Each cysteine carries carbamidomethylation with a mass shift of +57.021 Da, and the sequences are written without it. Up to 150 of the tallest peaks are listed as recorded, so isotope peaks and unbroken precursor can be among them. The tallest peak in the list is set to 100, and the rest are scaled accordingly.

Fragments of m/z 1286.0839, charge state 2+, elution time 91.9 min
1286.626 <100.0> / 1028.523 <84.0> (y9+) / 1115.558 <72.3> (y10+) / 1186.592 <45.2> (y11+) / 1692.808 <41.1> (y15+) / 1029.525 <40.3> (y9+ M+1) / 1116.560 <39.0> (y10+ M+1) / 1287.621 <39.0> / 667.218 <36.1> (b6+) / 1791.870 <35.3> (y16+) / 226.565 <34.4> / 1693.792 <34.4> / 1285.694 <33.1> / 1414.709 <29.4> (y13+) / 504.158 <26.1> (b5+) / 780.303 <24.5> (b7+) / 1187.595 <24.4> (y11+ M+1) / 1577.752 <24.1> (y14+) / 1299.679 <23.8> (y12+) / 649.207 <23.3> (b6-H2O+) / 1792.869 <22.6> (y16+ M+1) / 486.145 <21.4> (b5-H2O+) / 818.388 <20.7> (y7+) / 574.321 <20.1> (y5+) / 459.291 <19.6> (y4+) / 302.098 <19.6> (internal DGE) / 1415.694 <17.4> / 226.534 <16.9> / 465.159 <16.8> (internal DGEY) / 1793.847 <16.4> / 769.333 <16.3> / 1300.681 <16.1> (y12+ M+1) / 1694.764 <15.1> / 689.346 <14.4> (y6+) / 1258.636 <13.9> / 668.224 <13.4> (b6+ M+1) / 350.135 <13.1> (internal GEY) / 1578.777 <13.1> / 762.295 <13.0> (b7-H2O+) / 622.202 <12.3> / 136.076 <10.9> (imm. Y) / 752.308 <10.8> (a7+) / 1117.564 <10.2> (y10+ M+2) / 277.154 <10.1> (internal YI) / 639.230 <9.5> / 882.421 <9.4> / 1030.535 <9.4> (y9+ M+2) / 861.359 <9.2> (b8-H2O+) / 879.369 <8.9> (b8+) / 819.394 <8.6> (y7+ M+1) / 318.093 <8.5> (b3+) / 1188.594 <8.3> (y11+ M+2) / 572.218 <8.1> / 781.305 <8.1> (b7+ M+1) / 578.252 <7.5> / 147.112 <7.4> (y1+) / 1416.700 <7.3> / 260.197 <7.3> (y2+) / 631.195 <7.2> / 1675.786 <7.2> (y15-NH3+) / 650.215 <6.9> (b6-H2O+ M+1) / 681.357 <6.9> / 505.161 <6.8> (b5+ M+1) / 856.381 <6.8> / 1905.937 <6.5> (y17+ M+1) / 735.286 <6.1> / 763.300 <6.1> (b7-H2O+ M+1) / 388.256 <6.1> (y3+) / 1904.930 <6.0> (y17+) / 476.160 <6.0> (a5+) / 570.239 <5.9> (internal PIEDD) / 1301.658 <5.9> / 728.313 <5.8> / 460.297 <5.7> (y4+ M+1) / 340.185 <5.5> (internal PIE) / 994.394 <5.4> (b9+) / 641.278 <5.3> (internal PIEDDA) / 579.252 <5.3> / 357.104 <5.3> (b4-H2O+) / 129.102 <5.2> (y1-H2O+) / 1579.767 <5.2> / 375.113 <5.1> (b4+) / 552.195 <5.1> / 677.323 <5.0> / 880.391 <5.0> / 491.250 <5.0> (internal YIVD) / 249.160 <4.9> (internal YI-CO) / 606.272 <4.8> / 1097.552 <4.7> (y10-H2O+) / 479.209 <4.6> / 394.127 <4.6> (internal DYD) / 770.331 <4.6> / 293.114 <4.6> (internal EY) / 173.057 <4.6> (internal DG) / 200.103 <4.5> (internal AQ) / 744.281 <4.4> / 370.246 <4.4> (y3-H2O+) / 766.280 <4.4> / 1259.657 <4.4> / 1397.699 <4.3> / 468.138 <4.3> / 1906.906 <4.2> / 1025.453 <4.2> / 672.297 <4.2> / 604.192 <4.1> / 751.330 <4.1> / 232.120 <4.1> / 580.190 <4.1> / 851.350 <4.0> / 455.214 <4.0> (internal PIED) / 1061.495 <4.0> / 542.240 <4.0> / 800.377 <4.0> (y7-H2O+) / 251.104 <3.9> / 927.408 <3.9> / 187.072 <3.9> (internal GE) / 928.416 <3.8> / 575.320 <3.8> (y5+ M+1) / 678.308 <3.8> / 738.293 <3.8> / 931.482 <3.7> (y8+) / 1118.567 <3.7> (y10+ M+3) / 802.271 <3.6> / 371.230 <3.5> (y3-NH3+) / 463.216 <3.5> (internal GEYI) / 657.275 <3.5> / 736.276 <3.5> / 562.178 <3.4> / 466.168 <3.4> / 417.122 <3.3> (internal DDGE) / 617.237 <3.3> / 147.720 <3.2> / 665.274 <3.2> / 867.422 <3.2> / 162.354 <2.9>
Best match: SDDGEYIVDYDLASPIEDDAQLK [near certain, 99%]
Modified residues: none; Chemical formula: C111H167N25O45; Calculated mass: 2570.1548 Da; Bond coverage: 20 of 22; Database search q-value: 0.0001; Organism: Fervidobacterium pennivorans; Residues whose order the peaks leave open: S1-D3

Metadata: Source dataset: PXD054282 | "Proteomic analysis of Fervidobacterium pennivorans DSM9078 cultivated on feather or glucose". The sample originates from Fervidobacterium pennivorans DSM 9078. Experimental condition: strain: DSM 9078; genome: CP003260. Protease for the digest: trypsin. The instrument was Orbitrap Exploris 480.